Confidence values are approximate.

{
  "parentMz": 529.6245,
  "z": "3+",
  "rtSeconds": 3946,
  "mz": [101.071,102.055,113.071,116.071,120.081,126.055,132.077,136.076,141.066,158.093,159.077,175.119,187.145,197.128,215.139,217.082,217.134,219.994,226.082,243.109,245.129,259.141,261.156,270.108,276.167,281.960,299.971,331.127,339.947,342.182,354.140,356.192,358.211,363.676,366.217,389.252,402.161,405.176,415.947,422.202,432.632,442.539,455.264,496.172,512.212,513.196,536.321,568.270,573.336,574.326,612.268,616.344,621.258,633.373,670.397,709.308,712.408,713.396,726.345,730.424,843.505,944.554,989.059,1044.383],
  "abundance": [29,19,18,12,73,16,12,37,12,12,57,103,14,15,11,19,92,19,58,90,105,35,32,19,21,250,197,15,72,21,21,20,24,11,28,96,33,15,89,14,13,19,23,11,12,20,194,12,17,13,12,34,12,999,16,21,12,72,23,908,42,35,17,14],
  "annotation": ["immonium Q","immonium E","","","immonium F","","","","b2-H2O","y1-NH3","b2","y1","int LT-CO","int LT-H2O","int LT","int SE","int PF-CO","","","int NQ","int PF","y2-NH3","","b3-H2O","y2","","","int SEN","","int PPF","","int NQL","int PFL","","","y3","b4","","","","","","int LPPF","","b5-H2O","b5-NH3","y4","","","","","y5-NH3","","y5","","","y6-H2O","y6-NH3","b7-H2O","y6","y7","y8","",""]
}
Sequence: ASENQLTLPPFLTR
Est. probability: 99%
Mods: none
Molecular formula: C71H115N19O22
Calculated monoisotopic mass: 1585.8464 Da
Mass error: +3.3 ppm
Bond coverage: 10 of 13
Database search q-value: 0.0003
Source protein: Uncharacterized protein (HMPREF9195_01225, A0AA87TEY5)
Residues the ladder does not order: A1-S2, E3-N4, Q5-L6

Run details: The sample: material: cell pellet. Digestion: trypsin. Source instrument: Q Exactive.